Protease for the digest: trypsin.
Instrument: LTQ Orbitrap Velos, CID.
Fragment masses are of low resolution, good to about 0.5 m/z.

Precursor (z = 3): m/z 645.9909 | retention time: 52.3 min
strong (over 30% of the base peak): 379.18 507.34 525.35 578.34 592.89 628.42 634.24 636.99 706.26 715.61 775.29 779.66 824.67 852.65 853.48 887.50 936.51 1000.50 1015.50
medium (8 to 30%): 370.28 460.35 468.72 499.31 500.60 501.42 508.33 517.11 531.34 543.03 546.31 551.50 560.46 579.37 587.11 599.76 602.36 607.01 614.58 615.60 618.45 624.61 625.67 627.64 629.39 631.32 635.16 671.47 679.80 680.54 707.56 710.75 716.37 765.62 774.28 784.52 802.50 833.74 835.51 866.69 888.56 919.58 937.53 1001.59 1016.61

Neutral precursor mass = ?
1934.951 Da, obtained as 3 × (m/z − 1.00728).

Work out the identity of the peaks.
379.18 (y3) | 507.34 (y4) | 578.34 (y5) | 706.26 (y6) | 835.51 (y7) | 936.51 (y8) | 468.72 (y8(2+)) | 525.35 (y9(2+)) | 833.74 (y14(2+)) | 370.28 (b4) | 499.31 (b5) | 774.28 (b7) | 887.50 (b8) | 1000.50 (b9) | 551.50 (b10(2+)) | 679.80 (b12(2+)) | 715.61 (b13(2+)) | 779.66 (b14(2+)) | 508.33 (y4 isotope) | 579.37 (y5 isotope) | 888.56 (b8 isotope) | 937.53 (y8 isotope) | 1001.59 (b9 isotope)

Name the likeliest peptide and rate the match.
AAQVEQM[Oxidation]LLTEQAQFGR
Match probability: 99%

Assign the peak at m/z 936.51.
m/z 936.51 = y8; the last 8 residues (TEQAQFGR), charge 1+.

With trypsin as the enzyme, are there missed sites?
None.

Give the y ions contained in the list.
y3, y4, y5, y6, y7, y8, y9 and y14.